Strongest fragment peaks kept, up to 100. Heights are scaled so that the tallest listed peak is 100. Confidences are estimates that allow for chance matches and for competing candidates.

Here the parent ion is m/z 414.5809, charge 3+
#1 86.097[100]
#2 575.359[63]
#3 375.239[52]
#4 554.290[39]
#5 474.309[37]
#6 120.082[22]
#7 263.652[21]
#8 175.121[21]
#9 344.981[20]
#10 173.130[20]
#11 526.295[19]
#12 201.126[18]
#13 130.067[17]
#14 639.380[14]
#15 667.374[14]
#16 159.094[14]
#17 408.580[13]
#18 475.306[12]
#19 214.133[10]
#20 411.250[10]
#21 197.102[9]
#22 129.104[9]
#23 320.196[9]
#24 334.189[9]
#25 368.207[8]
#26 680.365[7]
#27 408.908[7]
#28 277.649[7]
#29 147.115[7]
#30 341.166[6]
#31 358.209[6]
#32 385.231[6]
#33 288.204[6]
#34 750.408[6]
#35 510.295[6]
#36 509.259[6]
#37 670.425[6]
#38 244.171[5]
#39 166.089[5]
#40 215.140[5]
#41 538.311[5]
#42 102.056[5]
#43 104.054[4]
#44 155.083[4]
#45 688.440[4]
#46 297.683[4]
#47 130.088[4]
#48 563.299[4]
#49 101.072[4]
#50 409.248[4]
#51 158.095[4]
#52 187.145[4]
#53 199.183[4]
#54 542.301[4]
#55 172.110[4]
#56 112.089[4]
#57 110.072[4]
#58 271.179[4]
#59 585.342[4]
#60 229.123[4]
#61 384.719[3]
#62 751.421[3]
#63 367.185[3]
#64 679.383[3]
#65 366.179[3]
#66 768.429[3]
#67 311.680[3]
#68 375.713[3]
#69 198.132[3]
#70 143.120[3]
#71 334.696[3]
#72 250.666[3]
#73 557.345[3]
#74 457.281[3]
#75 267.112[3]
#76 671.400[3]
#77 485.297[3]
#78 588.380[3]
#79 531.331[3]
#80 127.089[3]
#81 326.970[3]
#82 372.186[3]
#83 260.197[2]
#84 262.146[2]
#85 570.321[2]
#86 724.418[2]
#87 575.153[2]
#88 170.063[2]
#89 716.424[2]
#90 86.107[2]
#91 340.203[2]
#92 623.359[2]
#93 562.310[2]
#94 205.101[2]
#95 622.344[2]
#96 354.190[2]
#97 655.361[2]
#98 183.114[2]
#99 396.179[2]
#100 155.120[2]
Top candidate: GRPGWLTVSLR (firm, 99%)
PTMs: none; Share of listed intensity explained: 63%; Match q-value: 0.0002; Taxon: Homo sapiens; Measured neutral mass: 1240.721 Da; Cleavage: one end was not made by the enzyme; Order taken from the database: G1-R2, P3-G4
Peak annotations: y1 at 175.121 | y2 at 288.204 | y3 at 375.239 | y4 at 474.309 | y5 at 575.359 | y6 at 688.440 | b2 at 214.133 | b4 at 368.207 | b5 at 554.290 | b5++ at 277.649 | b6 at 667.374 | b6++ at 334.189 | b7 at 768.429 | b7++ at 384.719 | y1-NH3 at 158.095 | y2-NH3 at 271.179 | y3-NH3 at 358.209 | y4-NH3 at 457.281 | y5-H2O at 557.345 | y6-H2O at 670.425 | b7-H2O at 750.408 | b7-H2O++ at 375.713 | a5 at 526.295 | a6 at 639.380 | precursor-H2O+++ at 408.580 | precursor-NH3+++ at 408.908 | internal PG-CO at 127.089 | internal PG at 155.083 | internal TV-CO at 173.130 | internal TV-H2O at 183.114 | internal LT-CO at 187.145 | internal TV at 201.126 | internal LT at 215.140 | internal PGW at 341.166 | immonium L/I at 86.097 | immonium R-NH3 at 112.089 | immonium W at 159.094

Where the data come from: Organism: Homo sapiens. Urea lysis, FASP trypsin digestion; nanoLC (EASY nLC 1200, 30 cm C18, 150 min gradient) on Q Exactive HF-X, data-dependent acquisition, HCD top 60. Conditions of this sample: strain: HK-2; material: cells; treatment: sodium oxalate. Proteins were proteolysed with trypsin. Acquired with HCD fragmentation.